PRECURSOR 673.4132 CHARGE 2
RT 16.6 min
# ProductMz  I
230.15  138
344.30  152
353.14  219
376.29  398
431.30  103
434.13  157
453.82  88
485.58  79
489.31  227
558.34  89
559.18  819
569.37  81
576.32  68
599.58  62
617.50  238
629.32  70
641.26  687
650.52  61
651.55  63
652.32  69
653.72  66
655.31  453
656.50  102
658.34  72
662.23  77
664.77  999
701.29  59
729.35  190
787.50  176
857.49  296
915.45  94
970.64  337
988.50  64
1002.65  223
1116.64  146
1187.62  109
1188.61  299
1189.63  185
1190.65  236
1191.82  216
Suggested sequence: (+229.16)-NSQK(+42.01)QIK(+229.16) (very strong, 99%)
Modifications: a TMT 6/10/11-plex tag on the N-terminus, acetylation on K4 and a TMT 6/10/11-plex tag on K7; Mass error: -0.9 ppm; Explained intensity: 53%; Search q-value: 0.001; Source protein: Uncharacterized protein KIAA1143 (KIAA1143, Q96AT1); Location: 134-140; Species: Homo sapiens; Neutral mass: 1344.812 Da
What each peak is:
mz,ion
376.29,y1
489.31,y2
617.50,y3
787.50,y4
915.45,y5
1002.65,y6
344.30,b1
431.30,b2
559.18,b3
729.35,b4
857.49,b5
970.64,b6
599.58,y3-H2O
701.29,a4
664.77,prec-H2O^2+

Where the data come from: Organism of origin: Homo sapiens. Sample details: material: cells; health: high grade serous ovarian cancer; extract: acetyl-lysine peptide enrichment (acetylome); multiplexed conditions: cell line pairs (platinum-sensitive and resistant), carboplatin 8 h, 24 h or vehicle, plus bridge channel. Digest: trypsin. MS instrument: Orbitrap Fusion | fragmentation: CID. Low-resolution MS/MS; allow 0.5 m/z on fragment masses.